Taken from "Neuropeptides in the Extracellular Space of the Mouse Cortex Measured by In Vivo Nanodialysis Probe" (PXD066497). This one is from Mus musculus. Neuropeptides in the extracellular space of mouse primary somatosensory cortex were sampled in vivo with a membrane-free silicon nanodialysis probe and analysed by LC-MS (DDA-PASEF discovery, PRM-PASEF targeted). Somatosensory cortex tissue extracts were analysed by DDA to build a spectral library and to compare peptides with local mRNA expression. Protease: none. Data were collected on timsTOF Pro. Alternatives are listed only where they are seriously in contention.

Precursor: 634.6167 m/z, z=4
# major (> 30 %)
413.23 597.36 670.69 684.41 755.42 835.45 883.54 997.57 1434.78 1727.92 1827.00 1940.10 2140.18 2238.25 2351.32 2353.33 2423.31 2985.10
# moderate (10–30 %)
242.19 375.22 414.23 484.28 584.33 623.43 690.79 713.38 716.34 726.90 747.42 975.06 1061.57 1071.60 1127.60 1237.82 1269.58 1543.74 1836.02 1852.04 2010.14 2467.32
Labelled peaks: 375.22: y3, 413.23: int AIVE, 597.36: b6, 713.38: b14^2, 883.54: y8, 975.06: b19^2, 1061.57: y20-NH3^2, 1852.04: b18, 2010.14: y19, 2238.25: y21, 2351.32: y22
Shortlist:
#1 LAIVEALVGKDMANQVKAPLVLKD (high)
Modifications: none; Theoretical neutral mass: 2534.4506 Da; Explained intensity: 27%; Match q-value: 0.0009; Source protein: Parkinson disease protein 7 homolog (Park7, Q99LX0); Location: 166-189; Observed mass: 2534.438 Da